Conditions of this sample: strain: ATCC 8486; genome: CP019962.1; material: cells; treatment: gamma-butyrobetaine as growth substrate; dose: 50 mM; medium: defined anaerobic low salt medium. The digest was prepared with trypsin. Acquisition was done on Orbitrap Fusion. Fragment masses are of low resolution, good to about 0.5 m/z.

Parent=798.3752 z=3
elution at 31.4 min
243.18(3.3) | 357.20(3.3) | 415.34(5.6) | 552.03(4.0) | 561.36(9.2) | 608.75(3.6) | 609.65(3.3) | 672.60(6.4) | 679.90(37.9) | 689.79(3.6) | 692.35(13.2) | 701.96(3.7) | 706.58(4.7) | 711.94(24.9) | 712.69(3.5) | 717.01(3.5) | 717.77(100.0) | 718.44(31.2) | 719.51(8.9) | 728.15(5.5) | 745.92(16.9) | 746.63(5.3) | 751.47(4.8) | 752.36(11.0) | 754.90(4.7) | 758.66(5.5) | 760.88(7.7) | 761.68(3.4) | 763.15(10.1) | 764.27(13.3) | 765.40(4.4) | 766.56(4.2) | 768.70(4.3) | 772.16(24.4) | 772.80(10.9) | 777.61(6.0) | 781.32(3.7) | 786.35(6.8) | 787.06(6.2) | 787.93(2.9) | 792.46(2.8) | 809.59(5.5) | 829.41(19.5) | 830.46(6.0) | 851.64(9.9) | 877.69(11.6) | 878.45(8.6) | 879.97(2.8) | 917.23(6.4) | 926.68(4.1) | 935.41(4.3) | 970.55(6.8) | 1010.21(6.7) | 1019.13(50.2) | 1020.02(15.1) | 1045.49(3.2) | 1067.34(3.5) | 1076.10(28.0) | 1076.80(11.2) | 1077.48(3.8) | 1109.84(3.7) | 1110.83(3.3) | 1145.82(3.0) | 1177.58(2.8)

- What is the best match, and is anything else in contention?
  IENPADHITWNSWHMSGIER
Assignment confidence: firm

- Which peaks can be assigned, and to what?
  717.77: y18^3+
1019.13: y17^2+
679.90: y17^3+
1076.10: y18^2+
829.41: y7
692.35: y6
877.69: y14^2+
752.36: y12^2+
851.64: b14^2+
561.36: y5
970.55: y16^2+
830.46: y7 13C
701.96: y11^2+
608.75: y10^2+
689.79: b12^2+
357.20: b3
243.18: b2
1045.49: b18^2+
1177.58: b10